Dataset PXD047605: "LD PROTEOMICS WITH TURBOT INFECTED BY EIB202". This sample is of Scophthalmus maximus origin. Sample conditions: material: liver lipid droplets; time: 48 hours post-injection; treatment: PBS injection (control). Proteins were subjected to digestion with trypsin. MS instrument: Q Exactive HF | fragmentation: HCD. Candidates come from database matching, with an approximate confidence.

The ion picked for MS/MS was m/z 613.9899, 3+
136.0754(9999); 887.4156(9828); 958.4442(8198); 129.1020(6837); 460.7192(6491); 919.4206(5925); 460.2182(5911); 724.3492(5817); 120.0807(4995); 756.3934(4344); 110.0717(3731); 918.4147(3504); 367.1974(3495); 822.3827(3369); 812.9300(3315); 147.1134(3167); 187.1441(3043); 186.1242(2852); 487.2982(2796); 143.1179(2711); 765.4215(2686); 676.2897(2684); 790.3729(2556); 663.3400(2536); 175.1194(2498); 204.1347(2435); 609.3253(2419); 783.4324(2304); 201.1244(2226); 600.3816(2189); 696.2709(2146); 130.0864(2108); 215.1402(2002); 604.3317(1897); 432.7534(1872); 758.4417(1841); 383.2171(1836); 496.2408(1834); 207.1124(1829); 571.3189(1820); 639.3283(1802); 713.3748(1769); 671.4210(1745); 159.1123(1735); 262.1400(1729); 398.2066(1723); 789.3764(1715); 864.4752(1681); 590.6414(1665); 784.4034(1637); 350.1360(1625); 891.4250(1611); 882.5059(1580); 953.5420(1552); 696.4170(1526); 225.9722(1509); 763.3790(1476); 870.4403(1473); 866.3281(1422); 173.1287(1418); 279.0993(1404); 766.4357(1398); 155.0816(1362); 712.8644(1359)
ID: GKLPGATASVAYDLEYGK (prob. 99%)
Molecular formula: C83H130N20O27; Bond coverage: 10 of 17; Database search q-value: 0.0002
Peak annotations:
| m/z | ion |
|---|---|
| 147.1134 | y1 |
| 204.1347 | y2 |
| 367.1974 | y3 |
| 496.2408 | y4 |
| 609.3253 | y5 |
| 724.3492 | y6 |
| 887.4156 | y7 |
| 958.4442 | y8 |
| 186.1242 | b2 |
| 783.4324 | b9 |
| 882.5059 | b10 |
| 953.5420 | b11 |
| 129.1020 | y1-H2O |
| 130.0864 | y1-NH3 |
| 765.4215 | b9-H2O |
| 383.2171 | b9-H2O^2+ |
| 432.7534 | b10-H2O^2+ |
| 350.1360 | internal-AYD |
| 398.2066 | internal-PGATA |
| 136.0754 | imm Y |